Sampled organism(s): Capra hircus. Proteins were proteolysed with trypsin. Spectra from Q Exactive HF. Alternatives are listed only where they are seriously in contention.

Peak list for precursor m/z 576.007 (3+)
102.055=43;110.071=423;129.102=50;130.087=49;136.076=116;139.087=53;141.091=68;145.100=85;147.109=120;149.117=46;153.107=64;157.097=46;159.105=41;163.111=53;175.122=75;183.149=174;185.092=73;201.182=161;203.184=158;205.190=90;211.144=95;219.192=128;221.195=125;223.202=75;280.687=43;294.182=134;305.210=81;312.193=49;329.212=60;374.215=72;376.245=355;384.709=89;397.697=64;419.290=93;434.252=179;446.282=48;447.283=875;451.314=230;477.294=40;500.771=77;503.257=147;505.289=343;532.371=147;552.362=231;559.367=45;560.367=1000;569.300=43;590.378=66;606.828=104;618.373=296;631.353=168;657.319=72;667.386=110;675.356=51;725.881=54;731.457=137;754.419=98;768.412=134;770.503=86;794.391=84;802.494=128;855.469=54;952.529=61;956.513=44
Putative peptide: (+304.21)-AALPLTTSDTK(+304.21) (high, 99%)
Modified residues: an iTRAQ 8-plex tag on the N-terminus and an iTRAQ 8-plex tag on K11; Molecular formula: C62[13C]14H132N18[15N]2O24; Theoretical neutral mass: 1725.0134 Da; Matched intensity: 40%; Bond coverage: 9 of 10; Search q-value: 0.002; Stretches of unproven order: P4-L5
Annotated peaks:
560.367 b3
447.283 b2
376.245 b1
552.362 y2
451.314 y1
532.371 a3
667.386 y3
754.419 y4
419.290 a2
770.503 b5
305.210 tag ion
855.469 y5
956.513 y6